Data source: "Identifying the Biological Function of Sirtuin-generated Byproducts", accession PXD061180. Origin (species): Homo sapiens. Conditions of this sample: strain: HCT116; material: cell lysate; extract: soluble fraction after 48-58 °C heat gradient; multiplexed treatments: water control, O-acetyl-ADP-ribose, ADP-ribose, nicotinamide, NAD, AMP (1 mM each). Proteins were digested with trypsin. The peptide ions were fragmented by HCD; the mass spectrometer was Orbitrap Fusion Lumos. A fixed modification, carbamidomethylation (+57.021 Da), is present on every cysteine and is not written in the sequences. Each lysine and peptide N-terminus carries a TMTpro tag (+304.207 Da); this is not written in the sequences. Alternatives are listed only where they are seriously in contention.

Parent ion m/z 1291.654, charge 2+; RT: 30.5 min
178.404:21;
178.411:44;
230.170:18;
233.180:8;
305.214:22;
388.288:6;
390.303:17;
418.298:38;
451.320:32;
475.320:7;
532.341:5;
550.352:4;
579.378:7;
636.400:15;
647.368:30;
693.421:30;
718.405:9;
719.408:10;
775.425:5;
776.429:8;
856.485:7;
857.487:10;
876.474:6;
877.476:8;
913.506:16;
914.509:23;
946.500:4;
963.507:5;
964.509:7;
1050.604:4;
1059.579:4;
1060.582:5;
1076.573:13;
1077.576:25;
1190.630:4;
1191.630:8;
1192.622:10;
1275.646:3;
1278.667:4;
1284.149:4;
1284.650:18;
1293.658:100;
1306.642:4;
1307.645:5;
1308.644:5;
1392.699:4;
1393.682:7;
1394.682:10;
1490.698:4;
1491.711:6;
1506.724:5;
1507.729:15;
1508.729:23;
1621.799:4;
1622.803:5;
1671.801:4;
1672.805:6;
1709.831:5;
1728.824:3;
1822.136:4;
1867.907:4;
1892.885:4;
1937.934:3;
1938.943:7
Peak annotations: 451.320: y1 +K, 579.378: y2 +Q, 636.400: y3 +G, 693.421: y4 +G, 856.485: y5 +Y, 913.506: y6 +G, 418.298: b1 +I, 475.320: b2 +G, 532.341: b3 +G, 647.368: b4 +D, 718.405: b5 +A, 775.425: b6 +G, 876.474: b7 +T, 963.507: b8 +S, 1190.630: b10 +LN, 1506.724: b13 +SND, 390.303: a1, 305.214: intact tag
Leading candidate: IGGDAGTSLNSNDYGYGGQK
Probability correct: 0.99
Also possible: none close
Matched intensity: 34%; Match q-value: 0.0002; Protein's organism: Homo sapiens; Measured neutral mass: 2581.293 Da; Order not fixed by the main ion series: L9-N10, S11-D13